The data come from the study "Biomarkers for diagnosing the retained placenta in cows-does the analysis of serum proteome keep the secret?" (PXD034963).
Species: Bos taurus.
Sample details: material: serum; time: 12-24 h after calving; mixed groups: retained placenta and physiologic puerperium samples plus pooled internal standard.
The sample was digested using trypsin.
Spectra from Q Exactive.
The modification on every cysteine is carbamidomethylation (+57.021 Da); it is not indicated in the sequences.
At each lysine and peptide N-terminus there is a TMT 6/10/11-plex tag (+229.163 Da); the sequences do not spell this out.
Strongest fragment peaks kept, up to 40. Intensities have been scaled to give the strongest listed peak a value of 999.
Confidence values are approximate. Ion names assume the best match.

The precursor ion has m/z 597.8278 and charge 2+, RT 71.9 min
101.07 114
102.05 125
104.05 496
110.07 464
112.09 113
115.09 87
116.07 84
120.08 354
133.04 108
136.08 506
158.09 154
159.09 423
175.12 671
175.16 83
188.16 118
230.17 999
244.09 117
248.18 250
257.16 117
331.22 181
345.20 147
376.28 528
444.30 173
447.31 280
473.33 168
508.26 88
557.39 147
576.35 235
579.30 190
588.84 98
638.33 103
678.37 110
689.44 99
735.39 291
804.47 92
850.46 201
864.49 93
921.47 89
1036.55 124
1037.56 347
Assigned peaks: {"y(1) +R": 175.12, "y(7)": 850.46, "b(1) +D": 345.20, "b(2) +Y": 508.26, "b(3) +A": 579.30, "b(4) +V": 678.37, "b(5) +G": 735.39, "b(6) +W": 921.47, "y(1)-NH3": 158.09, "y(2)-NH3": 257.16, "Imm-R-NH3": 112.09, "Imm-Y": 136.08, "Imm-W": 159.09, "cleaved tag": 230.17}
Peptide call: DYAVGWVR
Probability correct: 0.99
Chemical formula: C53[13C]4H84N13[15N]O14; Theoretical neutral mass: 1193.6396 Da; Precursor mass error: +1.2 ppm; Bonds covered: 7 of 7; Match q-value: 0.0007; From protein: Ig heavy chain variable region (A0A6B9SDQ4); Protein positions: 31-38; Species: Bos taurus; Precursor neutral mass: 1193.641 Da; Specificity: one end was not made by the enzyme